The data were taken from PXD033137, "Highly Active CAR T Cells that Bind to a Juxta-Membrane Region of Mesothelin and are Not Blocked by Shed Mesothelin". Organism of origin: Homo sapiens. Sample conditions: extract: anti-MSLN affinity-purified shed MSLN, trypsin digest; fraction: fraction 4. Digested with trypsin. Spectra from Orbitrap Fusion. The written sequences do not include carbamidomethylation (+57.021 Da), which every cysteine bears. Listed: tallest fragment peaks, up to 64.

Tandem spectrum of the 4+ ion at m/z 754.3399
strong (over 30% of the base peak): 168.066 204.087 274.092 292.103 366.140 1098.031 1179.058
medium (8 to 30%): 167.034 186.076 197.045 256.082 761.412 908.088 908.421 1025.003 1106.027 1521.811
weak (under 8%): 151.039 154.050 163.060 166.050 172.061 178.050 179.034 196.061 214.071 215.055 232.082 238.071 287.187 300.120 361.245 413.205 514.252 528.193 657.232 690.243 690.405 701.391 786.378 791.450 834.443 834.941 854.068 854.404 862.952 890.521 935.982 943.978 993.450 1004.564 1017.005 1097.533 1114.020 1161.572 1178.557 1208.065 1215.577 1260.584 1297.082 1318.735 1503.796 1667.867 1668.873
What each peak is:
ion	m/z
y3	361.245
y6	690.405
y7	791.450
y8	890.521
y9	1004.564
a2	287.187
oxonium HexNAc-2H2O	168.066
oxonium HexNAc-H2O	186.076
oxonium HexNAc	204.087
oxonium NeuAc-H2O	274.092
oxonium NeuAc	292.103
oxonium HexHexNAc	366.140
oxonium Hex2HexNAc	528.193
oxonium HexHexNAcNeuAc	657.232
Y1^2	761.412
Y1+Fuc^2	834.443
Y2^2	862.952
Y2+Fuc^2	935.982
Y3^2	943.978
Y4^2	1025.003
Y5^2	1106.027
Y0	1318.735
Y1	1521.811
Y1+Fuc	1667.867
Y1+Fuc^2+i	834.941
Y1+Fuc+i	1668.873
Putative peptide: KWN[Glycan:HexNAc3Hex4Fuc1NeuAc1]VTSLETLK with an M+1 precursor
Estimated probability: 90%
Modified residues: an N-glycan of composition HexNAc3Hex4Fuc1NeuAc1 on N3
Formula: C125H205N19O65
Calculated mass: 3012.3320 Da
Bonds covered: 5 of 10
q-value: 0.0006
Protein: Mesothelin (MSLN, Q13421)
Protein's organism: Homo sapiens
Neutral mass: 3013.330 Da (M+1 peak)
Order not shown by the fragments: K1-W2, S6-E8, T9-K11